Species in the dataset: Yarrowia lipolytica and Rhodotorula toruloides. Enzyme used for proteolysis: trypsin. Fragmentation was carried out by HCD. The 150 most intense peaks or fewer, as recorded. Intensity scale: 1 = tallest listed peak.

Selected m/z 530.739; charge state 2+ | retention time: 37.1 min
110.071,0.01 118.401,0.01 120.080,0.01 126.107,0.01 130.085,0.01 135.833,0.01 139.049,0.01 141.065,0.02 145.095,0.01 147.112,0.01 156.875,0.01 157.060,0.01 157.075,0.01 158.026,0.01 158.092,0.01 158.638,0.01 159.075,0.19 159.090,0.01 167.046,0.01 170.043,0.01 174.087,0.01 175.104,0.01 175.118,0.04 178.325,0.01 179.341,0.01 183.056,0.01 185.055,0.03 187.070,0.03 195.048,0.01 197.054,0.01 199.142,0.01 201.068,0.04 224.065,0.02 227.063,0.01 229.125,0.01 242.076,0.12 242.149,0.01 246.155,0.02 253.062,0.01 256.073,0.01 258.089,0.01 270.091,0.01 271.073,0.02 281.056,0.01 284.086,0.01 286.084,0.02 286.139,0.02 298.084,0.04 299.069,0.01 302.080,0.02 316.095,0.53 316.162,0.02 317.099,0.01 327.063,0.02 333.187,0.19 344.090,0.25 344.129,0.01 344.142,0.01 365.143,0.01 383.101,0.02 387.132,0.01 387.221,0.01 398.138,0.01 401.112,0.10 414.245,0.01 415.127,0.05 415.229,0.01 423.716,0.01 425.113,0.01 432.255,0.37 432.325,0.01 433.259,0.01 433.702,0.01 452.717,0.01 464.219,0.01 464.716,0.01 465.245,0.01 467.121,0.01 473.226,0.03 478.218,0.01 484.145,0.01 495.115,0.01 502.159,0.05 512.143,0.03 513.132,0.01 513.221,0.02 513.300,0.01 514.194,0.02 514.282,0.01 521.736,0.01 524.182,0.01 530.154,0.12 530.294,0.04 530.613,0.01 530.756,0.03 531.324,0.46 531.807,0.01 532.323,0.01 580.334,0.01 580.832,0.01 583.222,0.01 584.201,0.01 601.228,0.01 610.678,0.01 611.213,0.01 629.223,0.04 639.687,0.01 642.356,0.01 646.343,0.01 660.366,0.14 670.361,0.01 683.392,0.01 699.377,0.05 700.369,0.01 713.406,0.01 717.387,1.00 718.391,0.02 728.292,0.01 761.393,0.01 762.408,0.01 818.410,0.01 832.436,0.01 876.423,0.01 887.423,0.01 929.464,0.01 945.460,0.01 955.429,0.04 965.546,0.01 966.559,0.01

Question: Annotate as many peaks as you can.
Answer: y1 (175.118), y2 (246.155), y3 (333.187), y4 (432.255), y6 (660.366), y7 (717.387), y8++ (473.226), b2 (344.090), b3 (401.112), b5 (629.223), b6 (728.292), y1-NH3 (158.092), y3-NH3 (316.162), y4-H2O (414.245), y4-NH3 (415.229), y6-H2O (642.356), y7-H2O (699.377), y8-H2O++ (464.219), b3-H2O (383.101), b4-H2O (512.143), b5-H2O (611.213), a2 (316.095), a5 (601.228), p-H2O++ (521.736), int(SA-H2O) (141.065), int(SA) (159.075), int(GE) (187.070), int(VV) (199.142), int(C[Nethylmaleimide]G-CO) (258.089), int(C[Nethylmaleimide]G) (286.084), int(GEV) (286.139), int(C[Nethylmaleimide]GE) (415.127), int(C[Nethylmaleimide]GEV) (514.194), a2 M+1 (317.099), y4 M+1 (433.259), y8-H2O++ M+1 (464.716), y7 M+1 (718.391)

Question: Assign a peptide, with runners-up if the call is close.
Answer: DC[Nethylmaleimide]GEVVSAR
Estimated confidence: very high
Close rivals: nothing close

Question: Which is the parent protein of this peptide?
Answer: BY PROTMAP: gi|472580369|gb|EMS18176.1| single-stranded DNA binding protein [Rhodosporidium toruloides NP11] gi|647402897|emb|CDR49083.1| RHTO0S23e00276g1_1 [Rhodosporidium toruloides] (FGENESH: predicted gene_5.184, A0A0K3CD13, Rhodotorula toruloides), residues 296 to 304 (not unique: other genes encoding it, 3).

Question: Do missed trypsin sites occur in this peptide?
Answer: No, none.

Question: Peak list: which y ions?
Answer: y1, y2, y3, y4, y6, y7 and y8.

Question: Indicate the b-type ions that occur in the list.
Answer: b2, b3, b5 and b6.